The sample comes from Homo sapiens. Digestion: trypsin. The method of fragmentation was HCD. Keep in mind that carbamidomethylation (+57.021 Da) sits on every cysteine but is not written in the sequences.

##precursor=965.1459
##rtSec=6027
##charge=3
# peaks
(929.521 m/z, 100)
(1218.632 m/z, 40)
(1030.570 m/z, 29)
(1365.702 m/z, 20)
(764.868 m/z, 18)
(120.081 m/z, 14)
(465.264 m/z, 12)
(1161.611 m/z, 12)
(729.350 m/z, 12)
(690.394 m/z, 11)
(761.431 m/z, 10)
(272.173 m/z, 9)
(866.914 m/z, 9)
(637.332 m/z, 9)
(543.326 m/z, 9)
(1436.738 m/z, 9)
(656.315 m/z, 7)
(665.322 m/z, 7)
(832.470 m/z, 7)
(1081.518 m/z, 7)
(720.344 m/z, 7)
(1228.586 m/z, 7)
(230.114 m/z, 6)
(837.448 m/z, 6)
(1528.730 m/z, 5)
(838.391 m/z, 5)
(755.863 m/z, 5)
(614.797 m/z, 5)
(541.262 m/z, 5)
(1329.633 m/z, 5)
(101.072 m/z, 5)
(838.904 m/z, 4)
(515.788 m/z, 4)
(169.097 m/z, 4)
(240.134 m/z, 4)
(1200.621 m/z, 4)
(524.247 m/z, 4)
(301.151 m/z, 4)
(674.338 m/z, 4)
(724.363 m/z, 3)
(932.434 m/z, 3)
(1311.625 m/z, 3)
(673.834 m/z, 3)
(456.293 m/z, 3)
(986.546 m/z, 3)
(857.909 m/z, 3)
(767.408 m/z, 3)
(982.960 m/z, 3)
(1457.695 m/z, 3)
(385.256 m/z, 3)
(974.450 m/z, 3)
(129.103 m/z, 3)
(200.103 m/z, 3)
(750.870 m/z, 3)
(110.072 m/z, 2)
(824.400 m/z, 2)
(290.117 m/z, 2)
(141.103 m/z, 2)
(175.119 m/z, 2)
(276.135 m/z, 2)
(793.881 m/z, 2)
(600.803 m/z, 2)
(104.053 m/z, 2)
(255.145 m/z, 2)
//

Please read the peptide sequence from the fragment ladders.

Precursor record: m/z 965.1459 | charge 3+ | neutral mass 2892.416 Da.

y series | from C-terminus | start H2O + H+ (19.018):
y1 175.119: +156.101 = R
y2 272.173: +97.054 = P
y3 385.256: +113.083 = L/I
y4 456.293: +71.037 = A
y5 543.326: +87.033 = S
y6 690.394: +147.068 = F
y7 761.431: +71.037 = A
y8 832.470: +71.039 = A
y9 929.521: +97.051 = P
y10 1030.570: +101.049 = T
y11 1161.611: +131.041 = M
y12 1218.632: +57.021 = G
y13 1365.702: +147.070 = F
y14 1436.738: +71.036 = A
From the last y ion to the intact peptide (MH+): 1456.69 = residues left unassigned

The b ladder begins at 1.007 (a proton) and is read from the N-terminus:
b(n) 524.247: +523.240 = residues left unassigned
b(n) 637.332: +113.085 = L/I
b(n) 724.363: +87.031 = S
b(n) 837.448: +113.085 = L/I
b(n) 1081.518: +244.070 = a gap that may be D + E, or M(+15.99) + P (this step gives no order)
b(n) 1228.586: +147.068 = F
b(n) 1329.633: +101.047 = T
b(n) 1457.695: +128.062 = Q
b(n) 1528.730: +71.035 = A

These singly charged ions give only part of the sequence: [gap 523.240]LSL[gap 244.070]FTQAFGMTPAAFSALPR. Each L may be isoleucine.

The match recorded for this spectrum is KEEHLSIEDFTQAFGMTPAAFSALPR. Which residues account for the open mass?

Gap 523.240 -> KEEH (523.239)
Gap 244.070 -> ED (244.070)
Whole peptide: calculated 2892.412 Da, measured 2892.416.

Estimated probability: 99%
Peak annotations: 175.119 = y1, 272.173 = y2, 385.256 = y3, 456.293 = y4, 543.326 = y5, 690.394 = y6, 761.431 = y7, 832.470 = y8, 929.521 = y9, 465.264 = y9(2+), 1030.570 = y10, 515.788 = y10(2+), 1161.611 = y11, 1218.632 = y12, 1365.702 = y13, 1436.738 = y14, 524.247 = b4, 637.332 = b5, 724.363 = b6, 837.448 = b7, 1081.518 = b9, 541.262 = b9(2+), 1228.586 = b10, 614.797 = b10(2+), 1329.633 = b11, 665.322 = b11(2+), 1457.695 = b12, 729.350 = b12(2+), 1528.730 = b13, 764.868 = b13(2+), 866.914 = b15(2+), 932.434 = b16(2+), 982.960 = b17(2+), 1311.625 = b24(2+), 255.145 = y2-NH3, 1200.621 = y12-H2O, 240.134 = b2-H2O, 656.315 = b11-H2O(2+), 720.344 = b12-H2O(2+), 755.863 = b13-H2O(2+), 857.909 = b15-H2O(2+), 974.450 = b17-NH3(2+), 141.103 = internal-PA-CO, 169.097 = internal-PA, 200.103 = internal-QA, 230.114 = internal-TQ, 276.135 = internal-AFG, 290.117 = internal-GMT, 301.151 = internal-TQA, 101.072 = Imm-Q, 104.053 = Imm-M, 110.072 = Imm-H, 120.081 = Imm-F